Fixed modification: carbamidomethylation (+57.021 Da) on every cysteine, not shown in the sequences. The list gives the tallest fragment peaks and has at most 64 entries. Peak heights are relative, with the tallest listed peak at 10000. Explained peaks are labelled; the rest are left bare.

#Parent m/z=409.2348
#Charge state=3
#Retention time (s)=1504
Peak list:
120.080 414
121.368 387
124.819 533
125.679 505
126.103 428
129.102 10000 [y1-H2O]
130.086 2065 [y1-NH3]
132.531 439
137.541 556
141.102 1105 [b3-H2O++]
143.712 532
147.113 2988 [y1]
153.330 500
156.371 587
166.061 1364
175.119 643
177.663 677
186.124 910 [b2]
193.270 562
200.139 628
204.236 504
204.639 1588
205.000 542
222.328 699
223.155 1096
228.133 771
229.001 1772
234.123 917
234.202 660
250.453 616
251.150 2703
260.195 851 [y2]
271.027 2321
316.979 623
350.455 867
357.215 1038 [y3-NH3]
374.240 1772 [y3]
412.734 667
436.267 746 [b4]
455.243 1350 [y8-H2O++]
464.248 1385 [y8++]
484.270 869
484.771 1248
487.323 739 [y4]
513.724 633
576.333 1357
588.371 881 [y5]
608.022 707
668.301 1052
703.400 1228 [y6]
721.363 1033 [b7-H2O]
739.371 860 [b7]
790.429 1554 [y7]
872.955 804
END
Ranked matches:
#1 GKLHSDTINLK 0.99
PTMs: none; Chemical formula: C53H92N16O17; Error: -0.1 ppm; Bonds covered: 9 of 10; Precursor neutral mass: 1224.683 Da; Residues whose order the peaks leave open: G1-K2

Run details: The proteins underwent trypsin digestion. The instrument used was Orbitrap Fusion.